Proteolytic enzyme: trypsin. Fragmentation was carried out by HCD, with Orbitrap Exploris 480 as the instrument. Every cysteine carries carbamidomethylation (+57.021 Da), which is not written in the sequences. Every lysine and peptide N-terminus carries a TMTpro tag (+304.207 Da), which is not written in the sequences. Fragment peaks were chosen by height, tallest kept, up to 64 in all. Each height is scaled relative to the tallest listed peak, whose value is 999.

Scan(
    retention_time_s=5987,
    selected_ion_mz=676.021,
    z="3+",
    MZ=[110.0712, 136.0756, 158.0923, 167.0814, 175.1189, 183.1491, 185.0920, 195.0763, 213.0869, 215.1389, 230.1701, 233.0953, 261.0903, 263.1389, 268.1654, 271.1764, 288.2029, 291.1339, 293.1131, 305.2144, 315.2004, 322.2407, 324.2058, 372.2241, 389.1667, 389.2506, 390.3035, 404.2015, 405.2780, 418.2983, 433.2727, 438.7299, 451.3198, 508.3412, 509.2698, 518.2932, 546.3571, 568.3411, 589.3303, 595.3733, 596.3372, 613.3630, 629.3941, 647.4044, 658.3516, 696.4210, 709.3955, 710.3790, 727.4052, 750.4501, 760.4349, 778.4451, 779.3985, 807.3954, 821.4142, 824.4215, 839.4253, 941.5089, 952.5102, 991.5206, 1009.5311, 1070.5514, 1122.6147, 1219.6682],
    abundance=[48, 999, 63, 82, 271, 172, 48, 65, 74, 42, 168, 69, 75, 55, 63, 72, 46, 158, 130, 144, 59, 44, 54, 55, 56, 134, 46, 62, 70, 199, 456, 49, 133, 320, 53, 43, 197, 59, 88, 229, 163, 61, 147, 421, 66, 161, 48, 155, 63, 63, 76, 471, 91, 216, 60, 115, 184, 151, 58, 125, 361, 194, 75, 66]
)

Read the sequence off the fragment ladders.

Neutral mass 2025.041 Da (precursor m/z 676.021, 3+).

y ions, from the C-terminus, starting at water plus a proton (19.018):
y1 451.3198: +432.3020 = K(+304.21)
y2 508.3412: +57.0214 = G
y3 595.3733: +87.0321 = S
y4 696.4210: +101.0477 = T
What remains between the final y ion and the whole peptide (MH+)? 1329.63 = an unresolved gap

b series (read from the N-terminus; start 1.007, a proton):
b1 418.2983: +417.2910 = L/I with the terminal +304.21
b2 546.3571: +128.0588 = Q
b3 647.4044: +101.0473 = T
b4 778.4451: +131.0407 = M
b5 941.5089: +163.0638 = Y
b6 1070.5514: +129.0425 = E

Between the cleavages of b 1070.5514 and y 696.4210, by the precursor mass: 260.08 = a gap consistent with E + M

Combined: LQTMYE[260.08 Da]TSGK. These steps give only the mass of each gap. L is written for L/I.

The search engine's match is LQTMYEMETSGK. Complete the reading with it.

260.08 Da is ME, whose residues add up to 260.083.
Peptide mass: 2025.041 Da (calculated).

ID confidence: high, 99%
Fragment assignments: 451.3198 y1 | 508.3412 y2 | 595.3733 y3 | 696.4210 y4 | 418.2983 b1 | 546.3571 b2 | 647.4044 b3 | 778.4451 b4 | 941.5089 b5 | 1070.5514 b6 | 629.3941 b3-18 | 760.4349 b4-18 | 390.3035 a1 | 750.4501 a4 | 233.0953 int. TM | 261.0903 int. EM | 293.1131 int. YE | 136.0756 imm. Y | 305.2144 intact tag